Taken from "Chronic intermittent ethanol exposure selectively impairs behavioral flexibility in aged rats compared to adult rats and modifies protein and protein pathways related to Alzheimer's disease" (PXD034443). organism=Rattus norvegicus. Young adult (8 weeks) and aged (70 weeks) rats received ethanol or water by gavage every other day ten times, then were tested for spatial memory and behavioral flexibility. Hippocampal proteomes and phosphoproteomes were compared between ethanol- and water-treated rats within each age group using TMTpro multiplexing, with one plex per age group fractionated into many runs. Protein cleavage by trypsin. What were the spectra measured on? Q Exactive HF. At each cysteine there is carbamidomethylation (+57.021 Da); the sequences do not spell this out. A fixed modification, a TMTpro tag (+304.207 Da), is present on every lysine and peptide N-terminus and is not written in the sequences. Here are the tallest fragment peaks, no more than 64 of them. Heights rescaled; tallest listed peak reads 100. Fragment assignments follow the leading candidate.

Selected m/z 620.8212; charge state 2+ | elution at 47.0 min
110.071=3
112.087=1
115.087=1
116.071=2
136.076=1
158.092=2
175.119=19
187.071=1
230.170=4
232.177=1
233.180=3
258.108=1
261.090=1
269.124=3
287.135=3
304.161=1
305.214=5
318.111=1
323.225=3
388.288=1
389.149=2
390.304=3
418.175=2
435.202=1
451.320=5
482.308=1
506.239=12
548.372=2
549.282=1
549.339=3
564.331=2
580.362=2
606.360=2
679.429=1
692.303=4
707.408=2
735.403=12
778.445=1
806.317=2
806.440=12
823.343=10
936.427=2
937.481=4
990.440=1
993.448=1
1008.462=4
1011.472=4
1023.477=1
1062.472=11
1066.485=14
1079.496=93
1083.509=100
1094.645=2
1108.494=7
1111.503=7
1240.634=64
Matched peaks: precursor+ = 1240.634 | y1+ = 175.119 | b5+ = 806.440 | b4+ = 735.403 | y4+ = 506.239 | y7+ = 823.343 | cleaved tag = 305.214 | b6+ = 937.481 | y6+ = 692.303 | a1+ = 390.304 | y2-NH3+ = 287.135 | b2+ = 549.339 | b3+ = 606.360 | y1-NH3+ = 158.092 | y3-NH3+ = 418.175 | MGEA internal = 389.149 | y7-NH3+ = 806.317 | a4+ = 707.408 | imm R-NH3 = 112.087 | GEA internal = 258.108 | a5+ = 778.445 | MGE internal = 318.111 | y2+ = 304.161 | y3+ = 435.202
Match: IMGEAMER - high
Modifications: only the fixed ones
Precursor error: +0.2 ppm
Cleavages seen: 7 of 7
Termini: one end was not made by the enzyme
Residues the ladder does not order: none